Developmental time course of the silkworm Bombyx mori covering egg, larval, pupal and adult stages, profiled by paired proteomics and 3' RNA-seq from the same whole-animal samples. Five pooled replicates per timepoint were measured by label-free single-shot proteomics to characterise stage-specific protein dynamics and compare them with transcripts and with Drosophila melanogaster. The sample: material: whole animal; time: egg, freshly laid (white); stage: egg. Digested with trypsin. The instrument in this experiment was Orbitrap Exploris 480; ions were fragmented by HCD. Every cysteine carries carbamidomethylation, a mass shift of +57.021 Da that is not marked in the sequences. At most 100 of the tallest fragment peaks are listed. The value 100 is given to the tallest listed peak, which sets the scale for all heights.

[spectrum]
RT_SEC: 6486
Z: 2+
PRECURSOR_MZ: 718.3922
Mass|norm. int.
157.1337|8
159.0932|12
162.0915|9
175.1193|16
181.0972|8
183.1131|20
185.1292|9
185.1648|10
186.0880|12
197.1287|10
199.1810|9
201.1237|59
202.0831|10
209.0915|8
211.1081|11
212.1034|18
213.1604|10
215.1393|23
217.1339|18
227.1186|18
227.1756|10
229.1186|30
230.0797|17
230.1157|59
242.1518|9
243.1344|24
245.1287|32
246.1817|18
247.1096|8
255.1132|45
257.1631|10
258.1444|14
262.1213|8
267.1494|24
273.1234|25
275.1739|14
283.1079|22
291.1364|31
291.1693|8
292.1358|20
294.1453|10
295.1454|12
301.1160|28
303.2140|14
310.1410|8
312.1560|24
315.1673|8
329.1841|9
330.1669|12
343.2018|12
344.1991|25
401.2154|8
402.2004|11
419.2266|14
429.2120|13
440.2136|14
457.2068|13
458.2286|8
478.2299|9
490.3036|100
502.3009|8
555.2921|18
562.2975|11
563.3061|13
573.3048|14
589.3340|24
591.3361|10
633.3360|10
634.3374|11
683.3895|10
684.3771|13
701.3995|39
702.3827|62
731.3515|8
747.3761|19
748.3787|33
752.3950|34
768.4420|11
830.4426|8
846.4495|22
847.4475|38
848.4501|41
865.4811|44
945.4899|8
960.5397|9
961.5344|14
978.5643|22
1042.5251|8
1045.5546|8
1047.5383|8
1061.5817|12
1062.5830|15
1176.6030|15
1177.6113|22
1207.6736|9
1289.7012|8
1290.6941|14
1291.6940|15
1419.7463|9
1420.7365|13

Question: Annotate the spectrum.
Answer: y2 (275.1739), y4 (502.3009), y5 (589.3340), y6 (752.3950), y7 (865.4811), y8 (978.5643), y10 (1207.6736), b2 (229.1186), b3 (330.1669), b4 (458.2286), b7 (847.4475), y2-H2O (257.1631), y2-NH3 (258.1444), y7-NH3 (848.4501), y8-NH3 (961.5344), y11-NH3 (1289.7012), b2-H2O (211.1081), b3-H2O (312.1560), b4-H2O (440.2136), b7-NH3 (830.4426), a2 (201.1237), internal-SNI (315.1673), internal-VTQ (329.1841), internal-TQI (343.2018), internal-LYSN (478.2299)

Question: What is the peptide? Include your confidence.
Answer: EVTQILYSNIQK [0.99]

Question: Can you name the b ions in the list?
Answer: b2, b3, b4 and b7.